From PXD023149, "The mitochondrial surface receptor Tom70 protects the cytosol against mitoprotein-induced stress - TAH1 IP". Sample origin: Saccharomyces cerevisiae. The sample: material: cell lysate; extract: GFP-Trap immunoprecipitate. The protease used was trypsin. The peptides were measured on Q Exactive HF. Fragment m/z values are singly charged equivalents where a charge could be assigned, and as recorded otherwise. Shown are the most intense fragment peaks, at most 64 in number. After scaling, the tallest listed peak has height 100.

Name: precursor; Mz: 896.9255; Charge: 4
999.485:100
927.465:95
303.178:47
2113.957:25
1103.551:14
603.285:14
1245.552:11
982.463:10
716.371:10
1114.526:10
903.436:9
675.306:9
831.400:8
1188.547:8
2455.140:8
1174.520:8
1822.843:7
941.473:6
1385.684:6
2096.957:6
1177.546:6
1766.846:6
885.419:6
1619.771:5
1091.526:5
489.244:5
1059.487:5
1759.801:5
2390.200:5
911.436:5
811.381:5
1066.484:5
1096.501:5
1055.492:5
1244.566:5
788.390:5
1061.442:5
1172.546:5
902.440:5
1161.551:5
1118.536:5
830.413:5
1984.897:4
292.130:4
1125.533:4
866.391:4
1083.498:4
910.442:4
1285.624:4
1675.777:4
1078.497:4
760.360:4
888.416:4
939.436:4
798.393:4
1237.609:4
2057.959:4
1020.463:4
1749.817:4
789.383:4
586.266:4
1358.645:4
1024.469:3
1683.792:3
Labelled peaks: {"y2": 303.178, "y5": 675.306, "y6": 788.390, "b8-18": 885.419, "y7": 902.440, "b8": 903.436, "b16^2": 911.436, "y8-17": 982.463, "y8": 999.485, "y25^3": 1024.469, "b20-18^2": 1161.551, "y10": 1245.552, "y11": 1358.645, "b17": 1984.897, "b18-17": 2096.957, "b18": 2113.957, "b21": 2455.140}
Leading candidate: ADAQQNKFNKDQQSAFYEILN(deam)MPNLNEEQR
Assignment confidence: 50%
Could also be: ADAQQNKFNKDQQSAFYEILNMPNLNEEQR selected as M+1, 20%
The 1 Da shift has two readings: isotope or deamidation.
Neutral mass: 3583.673 Da